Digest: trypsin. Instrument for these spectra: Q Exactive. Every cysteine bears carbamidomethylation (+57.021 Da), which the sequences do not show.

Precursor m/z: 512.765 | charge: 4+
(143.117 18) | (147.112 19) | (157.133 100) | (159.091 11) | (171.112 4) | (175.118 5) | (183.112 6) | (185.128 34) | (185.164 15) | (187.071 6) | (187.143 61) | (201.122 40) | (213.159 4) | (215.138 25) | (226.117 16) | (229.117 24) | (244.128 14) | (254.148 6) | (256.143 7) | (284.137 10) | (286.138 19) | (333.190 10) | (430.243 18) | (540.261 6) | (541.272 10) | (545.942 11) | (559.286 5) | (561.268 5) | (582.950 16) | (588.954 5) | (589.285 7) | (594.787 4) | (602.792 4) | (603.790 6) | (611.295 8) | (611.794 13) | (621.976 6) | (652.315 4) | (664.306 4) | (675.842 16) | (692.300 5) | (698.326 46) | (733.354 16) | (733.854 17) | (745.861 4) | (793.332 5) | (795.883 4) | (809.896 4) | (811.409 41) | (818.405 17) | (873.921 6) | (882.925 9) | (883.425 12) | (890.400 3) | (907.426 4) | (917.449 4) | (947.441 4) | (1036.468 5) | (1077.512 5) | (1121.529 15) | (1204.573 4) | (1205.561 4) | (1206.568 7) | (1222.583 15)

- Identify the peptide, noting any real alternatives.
    ALVEGIDKTGFSRDEPWK (99%)

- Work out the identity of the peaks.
  147.112: y1+; 333.190: y2+; 430.243: y3+; 559.286: y4+; 917.449: y7+; 1121.529: y9+; 561.268: y9++; 1222.583: y10+; 611.794: y10++; 675.842: y11++; 733.354: y12++; 818.405: y14++; 545.942: y14+++; 882.925: y15++; 588.954: y15+++; 621.976: y16+++; 185.128: b2+; 809.896: b15++; 541.272: y4-H2O+; 1204.573: y10-H2O+; 1205.561: y10-NH3+; 602.792: y10-H2O++; 873.921: y15-H2O++; 157.133: a2+; 143.117: internal-GI-CO; 171.112: internal-GI; 185.164: internal-LV-CO; 187.071: internal-EG; 201.122: internal-VE-CO; 213.159: internal-LV; 229.117: internal-VE; 244.128: internal-DK; 256.143: internal-PW-CO; 284.137: internal-PW; 286.138: internal-VEG; 159.091: imm. W; 589.285: y15+++ M+1; 733.854: y12++ M+1; 883.425: y15++ M+1

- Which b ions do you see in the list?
  b2 and b15.

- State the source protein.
  Putative Nitrite oxidoreductase, beta subunit (NITMOv2_4027, A0A0K2GHK9), residues 149 to 166 (not unique: other genes encoding it, 4).

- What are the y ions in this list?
  y1, y2, y3, y4, y7, y9, y10, y11, y12, y14, y15 and y16.

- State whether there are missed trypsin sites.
  2, C-terminal to K8 and R13.